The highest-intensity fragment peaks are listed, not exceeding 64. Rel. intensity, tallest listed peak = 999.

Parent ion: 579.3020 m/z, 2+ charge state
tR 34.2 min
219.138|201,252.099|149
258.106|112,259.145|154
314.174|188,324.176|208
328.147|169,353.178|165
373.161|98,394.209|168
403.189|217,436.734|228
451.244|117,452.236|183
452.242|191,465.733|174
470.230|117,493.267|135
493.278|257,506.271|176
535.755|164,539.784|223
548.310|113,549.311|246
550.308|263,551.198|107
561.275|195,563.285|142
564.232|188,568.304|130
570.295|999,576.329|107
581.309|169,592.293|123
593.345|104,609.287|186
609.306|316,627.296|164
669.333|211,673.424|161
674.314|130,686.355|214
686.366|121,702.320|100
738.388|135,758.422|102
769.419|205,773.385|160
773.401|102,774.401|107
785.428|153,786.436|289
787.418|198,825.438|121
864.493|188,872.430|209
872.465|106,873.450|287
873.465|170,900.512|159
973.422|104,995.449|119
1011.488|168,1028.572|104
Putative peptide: DGLSVHPFSAK, 0.99
Mods: none
Chemical formula: C52H80N14O16
Matched intensity: 28%
From protein: Pyridinium-3,5-bisthiocarboxylic acid mononucleotide nickel insertion protein (NEF87_003659, A0ABY6HXU3)
Precursor neutral mass: 1156.589 Da
Residues the ladder does not order: D1-G2, F8-A10
Peak identities:
436.734: y8²⁺
452.242: y4
493.278: y9²⁺
549.311: y5
570.295: precursor-H2O²⁺
581.309: a6
609.306: b6
669.333: y6-NH3
686.366: y6
785.428: y7
872.465: y8
1011.488: b10

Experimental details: The material is from Candidatus Lokiarchaeum ossiferum. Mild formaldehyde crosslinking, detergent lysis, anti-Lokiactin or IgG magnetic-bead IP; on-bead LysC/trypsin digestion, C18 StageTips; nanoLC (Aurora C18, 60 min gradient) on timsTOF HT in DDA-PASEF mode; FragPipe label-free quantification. Experimental condition: material: formaldehyde-crosslinked cell lysate; treatment: anti-Lokiactin antibody pull-down; extract: immunoprecipitation, on-bead digest. Protease for the digest: trypsin. Acquisition instrument: timsTOF HT.